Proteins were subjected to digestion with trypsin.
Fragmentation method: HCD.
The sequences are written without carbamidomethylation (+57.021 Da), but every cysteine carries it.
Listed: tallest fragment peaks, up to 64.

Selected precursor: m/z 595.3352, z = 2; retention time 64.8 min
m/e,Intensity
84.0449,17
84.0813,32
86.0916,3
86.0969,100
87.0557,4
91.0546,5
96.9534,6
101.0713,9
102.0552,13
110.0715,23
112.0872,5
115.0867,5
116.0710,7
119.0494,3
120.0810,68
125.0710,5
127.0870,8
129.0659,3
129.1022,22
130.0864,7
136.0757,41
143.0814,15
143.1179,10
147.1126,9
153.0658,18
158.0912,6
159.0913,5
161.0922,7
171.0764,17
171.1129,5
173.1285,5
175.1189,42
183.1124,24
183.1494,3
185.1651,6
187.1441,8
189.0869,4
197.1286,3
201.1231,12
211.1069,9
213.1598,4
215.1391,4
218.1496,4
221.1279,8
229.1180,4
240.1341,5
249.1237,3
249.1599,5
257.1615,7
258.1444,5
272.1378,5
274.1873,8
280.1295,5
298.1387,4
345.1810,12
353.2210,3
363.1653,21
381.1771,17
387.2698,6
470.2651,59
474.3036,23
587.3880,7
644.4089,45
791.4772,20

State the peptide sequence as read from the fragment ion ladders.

The precursor ion at m/z 595.3352 carries charge 2+, so its neutral mass is 1188.656 Da.

y series (read from the C-terminus; start 19.018, water plus a proton):
y1 175.1189: +156.1011 = R
y2 274.1873: +99.0684 = V
y3 387.2698: +113.0825 = L/I
y4 474.3036: +87.0338 = S
y5 587.3880: +113.0844 = L/I
y6 644.4089: +57.0209 = G
y7 791.4772: +147.0683 = F
Interval from the last y ion to the full peptide (MH+): 398.19 = a stretch of undetermined residues

b series | from N-terminus | start H+ (1.007):
b(n) 211.1069: +210.0996 = a stretch of undetermined residues
b(n) 298.1387: +87.0318 = S

From b 298.1387, y 791.4772 and the neutral mass: 101.05 = T

That gives [gap 210.0996]STFGLSLVR; these steps do not settle the rest. L = Leu or Ile.

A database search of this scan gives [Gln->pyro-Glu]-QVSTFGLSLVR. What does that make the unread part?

[Gln->pyro-Glu]-QV weighs 210.100, for the gap of 210.0996.
Peptide mass: 1188.650 Da (calculated).

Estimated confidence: near certain, 99%
Assignments: 175.1189 -> y1, 274.1873 -> y2, 387.2698 -> y3, 474.3036 -> y4, 587.3880 -> y5, 644.4089 -> y6, 791.4772 -> y7, 211.1069 -> b2, 298.1387 -> b3, 158.0912 -> y1-NH3, 257.1615 -> y2-NH3, 280.1295 -> b3-H2O, 381.1771 -> b4-H2O, 84.0449 -> a1, 183.1124 -> a2, 143.1179 -> int. GL-CO, 161.0922 -> int. ST-CO, 171.0764 -> int. ST-H2O, 171.1129 -> int. GL, 173.1285 -> int. LS-CO, 185.1651 -> int. LV-CO, 189.0869 -> int. ST, 201.1231 -> int. LS, 213.1598 -> int. LV, 221.1279 -> int. TF-CO, 240.1341 -> int. GLS-H2O, 249.1237 -> int. TF, 258.1444 -> int. GLS, 86.0969 -> immonium L/I, 101.0713 -> immonium Q, 112.0872 -> immonium R-NH3, 120.0810 -> immonium F